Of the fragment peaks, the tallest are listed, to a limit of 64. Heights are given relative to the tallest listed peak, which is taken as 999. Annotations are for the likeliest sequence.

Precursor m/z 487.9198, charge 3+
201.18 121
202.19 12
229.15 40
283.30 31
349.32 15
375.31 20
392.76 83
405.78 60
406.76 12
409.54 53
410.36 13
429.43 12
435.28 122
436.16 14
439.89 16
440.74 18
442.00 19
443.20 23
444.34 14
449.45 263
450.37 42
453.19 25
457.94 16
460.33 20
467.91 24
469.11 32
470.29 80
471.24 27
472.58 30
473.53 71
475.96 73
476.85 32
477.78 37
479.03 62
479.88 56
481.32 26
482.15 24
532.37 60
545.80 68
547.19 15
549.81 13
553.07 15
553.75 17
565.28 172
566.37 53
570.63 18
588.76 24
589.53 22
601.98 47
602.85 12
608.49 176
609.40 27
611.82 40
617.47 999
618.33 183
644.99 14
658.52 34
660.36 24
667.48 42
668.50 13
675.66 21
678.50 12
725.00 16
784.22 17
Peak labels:
mz,ion
201.18,a2
229.15,b2
392.76,b7++
449.45,b8++
470.29,b5
471.24,b5 M+1
532.37,y9++
565.28,y5
566.37,y5 M+1
601.98,b11++
608.49,y11-H2O++
617.47,y11++ or b6
658.52,b12++
Proposed sequence: DLGLAFEIPAHIK and a calcium ion in place of two protons (+37.947 Da), position not fixed by the fragments
Estimated probability: 90%
From protein: ATP-dependent RNA helicase DDX1 (Ddx1, Q641Y8) | Position in protein: 211-223 | Observed mass: 1460.738 Da

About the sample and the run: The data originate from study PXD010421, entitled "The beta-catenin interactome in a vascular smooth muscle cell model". Source organism: Rattus norvegicus. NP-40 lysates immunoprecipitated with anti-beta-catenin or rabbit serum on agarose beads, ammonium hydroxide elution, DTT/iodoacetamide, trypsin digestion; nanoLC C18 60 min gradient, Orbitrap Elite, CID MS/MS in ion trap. Experimental condition: strain: A10 (ATCC CRL-1476); material: aortic vascular smooth muscle cells; medium: high glucose DMEM with 10% fetal bovine serum; treatment: anti-beta-catenin antibody pull-down; extract: immunoprecipitate eluate. The enzyme used for digestion was trypsin. MS2 spectra: CID, acquired on LTQ Orbitrap Elite. The fragment scans are low resolution (about ±0.5 m/z).